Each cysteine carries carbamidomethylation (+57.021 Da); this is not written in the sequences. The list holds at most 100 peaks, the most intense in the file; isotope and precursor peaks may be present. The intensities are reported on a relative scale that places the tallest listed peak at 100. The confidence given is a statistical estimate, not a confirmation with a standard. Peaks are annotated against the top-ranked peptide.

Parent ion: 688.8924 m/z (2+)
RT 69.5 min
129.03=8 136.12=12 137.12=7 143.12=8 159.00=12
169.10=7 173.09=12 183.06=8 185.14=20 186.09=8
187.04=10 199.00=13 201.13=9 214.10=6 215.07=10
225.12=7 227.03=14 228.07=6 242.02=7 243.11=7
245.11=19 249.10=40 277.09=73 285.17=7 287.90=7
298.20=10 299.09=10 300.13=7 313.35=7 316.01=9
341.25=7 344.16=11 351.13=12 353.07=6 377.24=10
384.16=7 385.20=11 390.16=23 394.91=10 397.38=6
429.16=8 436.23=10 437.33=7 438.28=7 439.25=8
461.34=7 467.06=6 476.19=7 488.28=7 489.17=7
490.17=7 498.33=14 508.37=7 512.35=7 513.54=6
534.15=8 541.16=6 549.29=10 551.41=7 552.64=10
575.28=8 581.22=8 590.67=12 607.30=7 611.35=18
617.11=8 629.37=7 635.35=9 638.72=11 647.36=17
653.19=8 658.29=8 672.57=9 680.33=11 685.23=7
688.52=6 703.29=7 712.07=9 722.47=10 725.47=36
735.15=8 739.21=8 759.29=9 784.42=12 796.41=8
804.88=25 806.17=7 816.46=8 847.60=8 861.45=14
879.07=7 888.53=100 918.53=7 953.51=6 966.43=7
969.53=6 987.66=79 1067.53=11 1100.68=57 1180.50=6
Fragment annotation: {"185.14": "y1", "298.20": "y2", "385.20": "y3", "498.33": "y4", "611.35": "y5", "725.47": "y6", "888.53": "y7", "987.66": "y8", "1100.68": "y9", "277.09": "b2", "390.16": "b3", "969.53": "y8-18", "861.45": "b7-18", "249.10": "a2", "461.34": "a4", "136.12": "imm. Y"}
Top hit: FEIVYNLLSLR(+10) - confident, 99%
Molecular formula: C59[13C]6H103N11[15N]4O17
Mass error: -2.7 ppm
Bond coverage: 9 of 10
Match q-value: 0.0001
Species: Homo sapiens
Measured neutral mass: 1375.770 Da
Order not shown by the fragments: F1-E2

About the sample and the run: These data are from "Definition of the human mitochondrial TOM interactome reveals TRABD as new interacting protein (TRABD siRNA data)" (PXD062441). Sample from Homo sapiens. Digestion was done with trypsin. Spectra were acquired by HCD fragmentation; the instrument was Orbitrap Ascend. Fragment masses are of low resolution, good to about 0.5 m/z.